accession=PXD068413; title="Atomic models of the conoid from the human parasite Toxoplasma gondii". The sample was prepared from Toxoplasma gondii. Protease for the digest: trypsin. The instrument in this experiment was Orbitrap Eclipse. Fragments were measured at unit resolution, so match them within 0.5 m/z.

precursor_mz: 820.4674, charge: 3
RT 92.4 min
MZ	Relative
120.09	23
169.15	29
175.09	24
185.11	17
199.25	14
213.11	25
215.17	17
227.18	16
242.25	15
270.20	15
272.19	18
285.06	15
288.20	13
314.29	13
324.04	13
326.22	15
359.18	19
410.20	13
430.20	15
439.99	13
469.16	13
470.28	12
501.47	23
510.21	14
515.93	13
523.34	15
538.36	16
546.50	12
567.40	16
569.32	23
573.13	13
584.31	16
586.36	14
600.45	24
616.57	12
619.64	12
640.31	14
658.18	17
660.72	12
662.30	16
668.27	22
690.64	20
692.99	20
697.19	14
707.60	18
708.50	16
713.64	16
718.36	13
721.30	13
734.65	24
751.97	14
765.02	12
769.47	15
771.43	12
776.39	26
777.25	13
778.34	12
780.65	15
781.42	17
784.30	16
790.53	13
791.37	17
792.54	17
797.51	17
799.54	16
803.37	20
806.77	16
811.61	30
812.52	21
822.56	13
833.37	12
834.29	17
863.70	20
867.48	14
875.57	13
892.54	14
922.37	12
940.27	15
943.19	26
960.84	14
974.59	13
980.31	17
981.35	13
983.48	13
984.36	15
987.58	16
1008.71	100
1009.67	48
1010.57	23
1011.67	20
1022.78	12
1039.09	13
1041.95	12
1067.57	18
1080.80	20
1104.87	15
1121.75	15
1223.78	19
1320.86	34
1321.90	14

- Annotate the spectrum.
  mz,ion
175.09,y(1) +R
272.19,y(2) +P
359.18,y(3) +S
501.47,y(5) +AA
600.45,y(6) +V
713.64,y(7) +L
1008.71,y(10) +PVV
1223.78,y(13) +SGA
1320.86,y(14) +P
270.20,b(3) +VLG
567.40,b(6) +APE
980.31,b(21)++
242.25,a(3)
1009.67,y(10) iso1
1321.90,y(14) iso1

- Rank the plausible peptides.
  VLGAPEVSSVSLPSGAPVVLVAASPR
Conf.: 99%
Lower-ranked matches: none found